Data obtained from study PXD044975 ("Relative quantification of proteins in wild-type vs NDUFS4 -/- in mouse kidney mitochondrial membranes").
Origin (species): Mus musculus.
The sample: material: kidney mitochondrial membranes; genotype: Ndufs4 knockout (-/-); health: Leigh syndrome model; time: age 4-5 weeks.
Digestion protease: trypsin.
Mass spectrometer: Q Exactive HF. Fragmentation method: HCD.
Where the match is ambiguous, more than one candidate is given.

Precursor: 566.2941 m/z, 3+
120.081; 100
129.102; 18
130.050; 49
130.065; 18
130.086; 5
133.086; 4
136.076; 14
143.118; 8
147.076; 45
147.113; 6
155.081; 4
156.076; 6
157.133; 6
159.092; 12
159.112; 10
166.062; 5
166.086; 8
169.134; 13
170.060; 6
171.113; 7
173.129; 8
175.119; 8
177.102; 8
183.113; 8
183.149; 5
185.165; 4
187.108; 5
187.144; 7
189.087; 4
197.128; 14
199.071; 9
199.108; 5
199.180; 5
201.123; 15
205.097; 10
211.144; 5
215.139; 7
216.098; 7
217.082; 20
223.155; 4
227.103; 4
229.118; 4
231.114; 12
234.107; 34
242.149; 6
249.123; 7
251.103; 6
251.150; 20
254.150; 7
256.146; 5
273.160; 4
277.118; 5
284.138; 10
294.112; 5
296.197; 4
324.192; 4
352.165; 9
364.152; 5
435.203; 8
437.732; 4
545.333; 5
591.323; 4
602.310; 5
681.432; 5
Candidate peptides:
#1 IHKPDPWLSEFLSQ 85%
Modified residues: none | Elemental formula: C80H117N19O22 | Calculated monoisotopic mass: 1695.8621 Da | Error: -0.9 ppm | Explained intensity: 54% | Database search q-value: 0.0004 | Protein match: Peroxisomal bifunctional enzyme (Ehhadh, Q9DBM2) | Protein positions: 584-597 | Organism: Mus musculus | Precursor neutral mass: 1695.860 Da | Cleavage: one end was not made by the enzyme | Order not shown by the fragments: I1-H2, K3-D5, P6-W7, L8-E10, F11-L12
Annotation:
147.076 → y_1
234.107 → y_2
251.150 → b_2
591.323 → b_5
437.732 → b_7^2+
602.310 → b_10^2+
130.050 → y_1-NH3
216.098 → y_2-H2O
217.082 → y_2-NH3
223.155 → a_2
173.129 → internal LS-CO
183.113 → internal LS-H2O
201.123 → internal LS
249.123 → internal EF-CO
256.146 → internal PW-CO
277.118 → internal EF
284.138 → internal PW
364.152 → internal SEF
120.081 → immonium F
159.092 → immonium W